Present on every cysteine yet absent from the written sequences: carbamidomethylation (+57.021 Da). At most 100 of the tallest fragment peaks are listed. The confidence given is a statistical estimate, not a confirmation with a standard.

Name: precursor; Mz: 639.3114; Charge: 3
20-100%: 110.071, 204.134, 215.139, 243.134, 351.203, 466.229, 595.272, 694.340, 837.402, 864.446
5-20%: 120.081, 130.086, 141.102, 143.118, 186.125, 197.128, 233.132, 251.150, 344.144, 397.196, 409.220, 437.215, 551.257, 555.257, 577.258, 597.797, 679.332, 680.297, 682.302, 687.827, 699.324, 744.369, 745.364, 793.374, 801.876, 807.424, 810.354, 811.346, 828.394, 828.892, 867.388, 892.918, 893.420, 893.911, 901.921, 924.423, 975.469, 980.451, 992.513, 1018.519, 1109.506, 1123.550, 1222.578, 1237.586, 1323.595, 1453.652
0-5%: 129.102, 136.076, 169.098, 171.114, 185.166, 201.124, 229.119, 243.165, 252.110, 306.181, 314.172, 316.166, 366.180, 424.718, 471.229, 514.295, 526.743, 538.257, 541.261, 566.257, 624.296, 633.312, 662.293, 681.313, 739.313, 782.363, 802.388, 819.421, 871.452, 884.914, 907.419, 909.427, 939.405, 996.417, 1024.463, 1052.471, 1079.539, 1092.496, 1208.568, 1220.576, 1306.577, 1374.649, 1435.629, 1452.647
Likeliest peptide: no confident match

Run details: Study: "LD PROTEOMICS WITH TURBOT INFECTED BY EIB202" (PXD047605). The sample derives from Scophthalmus maximus. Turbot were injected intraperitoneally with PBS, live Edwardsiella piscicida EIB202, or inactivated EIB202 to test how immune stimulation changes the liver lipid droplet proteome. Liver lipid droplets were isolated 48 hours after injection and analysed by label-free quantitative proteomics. Recorded for this sample: material: liver lipid droplets; time: 48 hours post-injection; treatment: PBS injection (control). Digestion: trypsin. The peptide ions were fragmented by HCD; the mass spectrometer was Q Exactive HF.